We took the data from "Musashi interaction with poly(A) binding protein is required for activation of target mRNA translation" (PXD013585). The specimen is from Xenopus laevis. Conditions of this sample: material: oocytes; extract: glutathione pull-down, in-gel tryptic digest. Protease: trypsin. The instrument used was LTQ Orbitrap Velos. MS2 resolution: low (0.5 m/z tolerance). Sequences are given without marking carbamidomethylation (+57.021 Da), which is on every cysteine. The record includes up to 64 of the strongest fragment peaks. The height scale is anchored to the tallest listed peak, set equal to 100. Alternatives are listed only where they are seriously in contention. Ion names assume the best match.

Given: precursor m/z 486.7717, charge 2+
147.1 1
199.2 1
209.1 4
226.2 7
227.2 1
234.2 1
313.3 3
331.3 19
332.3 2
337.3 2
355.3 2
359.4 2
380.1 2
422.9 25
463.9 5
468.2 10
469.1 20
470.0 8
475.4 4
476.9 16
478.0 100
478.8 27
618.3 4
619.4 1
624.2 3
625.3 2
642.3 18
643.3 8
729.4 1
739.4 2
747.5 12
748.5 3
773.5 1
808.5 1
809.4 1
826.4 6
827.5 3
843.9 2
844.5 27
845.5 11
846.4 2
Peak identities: 147.1 -> y1, 209.1 -> b2-NH3, 226.2 -> b2, 234.2 -> y2, 313.3 -> y3-H2O, 331.3 -> y3, 337.3 -> b3-H2O, 422.9 -> y8++, 478.0 -> parent-H2O++, 618.3 -> y6, 619.4 -> y6 M+1, 624.2 -> b6-H2O, 642.3 -> b6, 643.3 -> b6 M+1, 729.4 -> y7-H2O, 747.5 -> y7, 748.5 -> y7 M+1, 844.5 -> y8, 845.5 -> y8 M+1
Leading candidate: KPETSVPSK - secure, 99%
Monoisotopic mass: 971.5288 Da
Error: +0.1 ppm
Bond coverage: 6 of 8
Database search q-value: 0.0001
Observed mass: 971.529 Da
Order not fixed by the main ion series: T4-V6